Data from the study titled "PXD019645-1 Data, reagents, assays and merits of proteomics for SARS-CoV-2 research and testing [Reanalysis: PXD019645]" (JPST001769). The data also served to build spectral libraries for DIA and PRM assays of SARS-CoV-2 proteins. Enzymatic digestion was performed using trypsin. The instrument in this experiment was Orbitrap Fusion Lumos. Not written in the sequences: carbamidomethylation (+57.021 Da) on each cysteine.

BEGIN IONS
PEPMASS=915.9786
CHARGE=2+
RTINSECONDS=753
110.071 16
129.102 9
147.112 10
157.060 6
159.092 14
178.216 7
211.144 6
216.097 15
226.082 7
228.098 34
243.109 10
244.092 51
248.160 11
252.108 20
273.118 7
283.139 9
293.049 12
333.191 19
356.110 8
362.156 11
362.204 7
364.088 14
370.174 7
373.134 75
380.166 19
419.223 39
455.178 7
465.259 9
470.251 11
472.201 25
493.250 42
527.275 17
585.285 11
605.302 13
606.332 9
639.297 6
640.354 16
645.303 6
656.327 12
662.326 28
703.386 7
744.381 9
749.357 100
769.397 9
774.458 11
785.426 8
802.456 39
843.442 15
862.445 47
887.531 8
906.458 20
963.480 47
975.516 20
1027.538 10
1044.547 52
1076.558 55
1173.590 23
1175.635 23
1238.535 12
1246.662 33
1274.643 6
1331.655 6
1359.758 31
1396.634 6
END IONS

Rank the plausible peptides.
NEEVLAVLGHELGHWK, very high

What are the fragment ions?
y1: 147.112
y2: 333.191
y3: 470.251
y4: 527.275
y5: 640.354
y6: 769.397
y7: 906.458
y8: 963.480
y9: 1076.558
y10: 1175.635
y11: 1246.662
y12: 1359.758
b2: 244.092
b3: 373.134
b4: 472.201
b5: 585.285
b6: 656.327
y1-H2O: 129.102
y14-H2O++: 785.426
b2-H2O: 226.082
b3-NH3: 356.110
b4-NH3: 455.178
b6-NH3: 639.297
b10-H2O: 1044.547
b11-H2O: 1173.590
a2: 216.097
H immonium: 110.071
W immonium: 159.092

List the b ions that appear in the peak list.
b2, b3, b4, b5 and b6.

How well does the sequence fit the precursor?
Calculated m/z: 915.9785; error: +0.1 ppm.

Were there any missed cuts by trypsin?
None were missed.

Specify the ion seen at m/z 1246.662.
m/z 1246.662 = y11; the last 11 residues (AVLGHELGHWK), charge 1+.